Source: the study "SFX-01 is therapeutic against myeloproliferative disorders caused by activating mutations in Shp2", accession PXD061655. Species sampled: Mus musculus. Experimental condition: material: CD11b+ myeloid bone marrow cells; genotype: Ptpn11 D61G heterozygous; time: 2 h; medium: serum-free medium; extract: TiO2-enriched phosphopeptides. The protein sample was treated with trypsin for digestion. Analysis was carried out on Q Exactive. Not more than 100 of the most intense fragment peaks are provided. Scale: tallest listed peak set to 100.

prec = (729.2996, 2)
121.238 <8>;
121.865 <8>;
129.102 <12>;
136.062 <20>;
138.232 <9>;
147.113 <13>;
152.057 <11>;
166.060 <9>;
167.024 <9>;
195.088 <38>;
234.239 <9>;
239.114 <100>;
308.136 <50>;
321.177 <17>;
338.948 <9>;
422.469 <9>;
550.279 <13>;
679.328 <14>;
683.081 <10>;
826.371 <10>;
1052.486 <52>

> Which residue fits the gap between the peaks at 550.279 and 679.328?
It works out to 129.049, which fits glutamate (E) (residue mass 129.043).

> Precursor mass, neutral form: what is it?
Neutral mass = 2 × (m/z − 1.00728) = 1456.585 Da.

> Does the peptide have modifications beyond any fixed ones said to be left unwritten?
Yes, it bears phosphorylation on S3.

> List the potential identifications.
* THS(+79.97)PEFETQSSK - 99%

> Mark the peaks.
y1: 147.113
y3: 321.177
y5: 550.279
y6: 679.328
y9: 1052.486
b2: 239.114
y1-H2O: 129.102
b3-H3PO4: 308.136

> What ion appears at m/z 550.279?
mz=550.279; ion=y5; description=the last 5 residues (TQSSK), charge 1+

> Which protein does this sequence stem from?
Zinc finger protein 768 (Znf768, Q8R0T2), residues 189 to 200; the same sequence is also encoded elsewhere (other genes: 1).

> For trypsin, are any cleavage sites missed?
None were missed.